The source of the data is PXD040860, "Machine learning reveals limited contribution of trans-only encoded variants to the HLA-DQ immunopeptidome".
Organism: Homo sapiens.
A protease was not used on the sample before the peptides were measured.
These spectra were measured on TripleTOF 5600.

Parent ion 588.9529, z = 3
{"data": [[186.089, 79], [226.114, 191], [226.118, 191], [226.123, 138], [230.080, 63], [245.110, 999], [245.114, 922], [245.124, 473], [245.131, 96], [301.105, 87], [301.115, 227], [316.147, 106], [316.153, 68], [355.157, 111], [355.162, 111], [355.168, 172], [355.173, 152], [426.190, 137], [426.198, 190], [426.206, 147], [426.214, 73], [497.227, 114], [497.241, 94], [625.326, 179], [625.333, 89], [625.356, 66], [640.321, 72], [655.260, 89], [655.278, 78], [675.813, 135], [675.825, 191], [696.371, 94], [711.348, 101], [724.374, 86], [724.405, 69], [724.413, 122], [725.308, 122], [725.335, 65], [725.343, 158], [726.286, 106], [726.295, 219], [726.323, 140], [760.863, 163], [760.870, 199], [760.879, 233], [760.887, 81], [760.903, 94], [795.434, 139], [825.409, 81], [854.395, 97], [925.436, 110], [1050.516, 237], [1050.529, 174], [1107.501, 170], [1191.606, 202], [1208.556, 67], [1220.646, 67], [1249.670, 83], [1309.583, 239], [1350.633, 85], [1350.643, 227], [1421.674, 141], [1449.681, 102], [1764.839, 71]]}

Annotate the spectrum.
[(186.089, "b3"), (230.080, "internal GGD"), (245.114, "y2"), (301.115, "b4"), (316.153, "y3"), (355.162, "internal PQE"), (426.198, "internal PQEA"), (497.241, "internal PQEAA"), (640.321, "b13++"), (655.260, "b7"), (675.813, "b14++"), (675.825, "y13-NH3++"), (724.374, "y14-NH3++"), (725.343, "b15++"), (726.295, "b8"), (760.870, "b16++"), (854.395, "b9"), (1208.556, "b12"), (1350.633, "b14"), (1350.643, "y13-NH3"), (1449.681, "b15"), (1764.839, "precursor")]

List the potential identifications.
1. AGGDPQEAKPQEAAVAPE (confidence 0.99)

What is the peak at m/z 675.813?
The signal at m/z 675.813 is annotated b14++: the first 14 residues (AGGDPQEAKPQEAA), charge 2+.

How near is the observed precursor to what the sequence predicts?
By calculation the m/z is 588.9515, which means an error of +2.4 ppm.

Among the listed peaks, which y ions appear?
y2 and y3.